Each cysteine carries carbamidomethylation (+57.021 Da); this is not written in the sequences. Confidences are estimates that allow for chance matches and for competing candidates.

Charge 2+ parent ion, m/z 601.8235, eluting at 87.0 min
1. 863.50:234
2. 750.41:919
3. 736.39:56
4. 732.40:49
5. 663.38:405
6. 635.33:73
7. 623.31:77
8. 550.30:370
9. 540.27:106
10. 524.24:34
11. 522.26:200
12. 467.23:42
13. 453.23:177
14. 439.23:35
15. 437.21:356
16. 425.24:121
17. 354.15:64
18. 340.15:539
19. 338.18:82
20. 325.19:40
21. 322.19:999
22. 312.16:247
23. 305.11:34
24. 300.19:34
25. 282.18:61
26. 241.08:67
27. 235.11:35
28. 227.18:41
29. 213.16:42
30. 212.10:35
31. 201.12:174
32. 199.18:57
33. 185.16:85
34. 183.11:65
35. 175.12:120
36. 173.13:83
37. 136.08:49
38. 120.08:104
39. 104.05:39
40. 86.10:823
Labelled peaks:
y1 +R	175.12
y2 +F	322.19
y3 +D	437.21
y4 +I	550.30
y5 +L	663.38
y6 +S	750.41
y7 +L	863.50
b2 +(pyro)-QE	241.08
b3 +V	340.15
b4 +L	453.23
b5 +S	540.27
y6-H2O	732.40
b5-H2O	522.26
b6-H2O	635.33
a3	312.16
a4	425.24
int LS-CO	173.13
int LS-H2O	183.11
int VL-CO	185.16
int LI-CO	199.18
int LS	201.12
int VL	213.16
int LI	227.18
int VLS-H2O	282.18
int VLS	300.19
imm. L/I	86.10
imm. F	120.08
Sequence: (pyro)-QEVLSLIDFR (confidence 0.99)
Backbone bonds with an ion: 8 of 9
From protein: Lipase maturation factor (PSYICH_LOCUS7248, A0A9P0GDQ7)
Protein's organism: Psylliodes chrysocephalus
Observed mass: 1201.632 Da

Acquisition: The sample was sourced from Psylliodes chrysocephalus. Experimental condition: material: whole body, adult females (pool of 4). The peptides result from digestion with trypsin. The fragmentation method was HCD, and the measurements were made on Q Exactive.